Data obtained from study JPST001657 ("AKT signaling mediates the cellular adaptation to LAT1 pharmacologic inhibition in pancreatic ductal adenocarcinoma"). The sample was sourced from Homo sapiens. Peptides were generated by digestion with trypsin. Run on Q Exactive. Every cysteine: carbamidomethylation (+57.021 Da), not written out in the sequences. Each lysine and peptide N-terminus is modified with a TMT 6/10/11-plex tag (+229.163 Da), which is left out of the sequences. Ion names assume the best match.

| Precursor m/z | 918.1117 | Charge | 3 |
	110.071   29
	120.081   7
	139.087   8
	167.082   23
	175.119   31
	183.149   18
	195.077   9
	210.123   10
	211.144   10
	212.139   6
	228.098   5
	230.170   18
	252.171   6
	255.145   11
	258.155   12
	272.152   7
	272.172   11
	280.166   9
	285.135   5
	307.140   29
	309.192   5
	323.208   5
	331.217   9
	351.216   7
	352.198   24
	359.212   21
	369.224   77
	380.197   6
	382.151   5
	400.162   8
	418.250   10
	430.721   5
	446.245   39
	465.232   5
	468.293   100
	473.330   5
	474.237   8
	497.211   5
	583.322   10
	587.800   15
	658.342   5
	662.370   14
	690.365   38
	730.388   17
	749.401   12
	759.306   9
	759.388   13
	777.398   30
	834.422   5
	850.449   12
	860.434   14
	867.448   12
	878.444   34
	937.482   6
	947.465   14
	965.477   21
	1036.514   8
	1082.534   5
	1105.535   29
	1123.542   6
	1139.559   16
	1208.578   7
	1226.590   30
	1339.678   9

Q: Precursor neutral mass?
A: Taking the proton mass 1.00728 off the m/z and then multiplying by 3 gives 2751.313 Da.

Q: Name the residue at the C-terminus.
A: Arginine (R).

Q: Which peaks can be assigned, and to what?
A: 175.119 = y1, 272.172 = y2, 369.224 = y3, 468.293 = y4, 583.322 = y5, 730.388 = y6, 867.448 = y7, 1082.534 = y9, 1139.559 = y10, 1226.590 = y11, 1339.678 = y12, 359.212 = b1, 446.245 = b2, 690.365 = b4, 777.398 = b5, 878.444 = b6, 965.477 = b7, 1036.514 = b8, 255.145 = y2-NH3, 351.216 = y3-H2O, 352.198 = y3-NH3, 1208.578 = y11-H2O, 759.388 = b5-H2O, 860.434 = b6-H2O, 947.465 = b7-H2O, 331.217 = a1, 418.250 = a2, 662.370 = a4, 749.401 = a5, 850.449 = a6, 937.482 = a7, 183.149 = internal-PL-CO, 211.144 = internal-PL, 285.135 = internal-HF, 400.162 = internal-HFD, 110.071 = imm. H, 120.081 = imm. F, 230.170 = intact tag

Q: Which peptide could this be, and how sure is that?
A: ESPFSTSAS(+79.97)PLLSGSQHFDVPPR 98%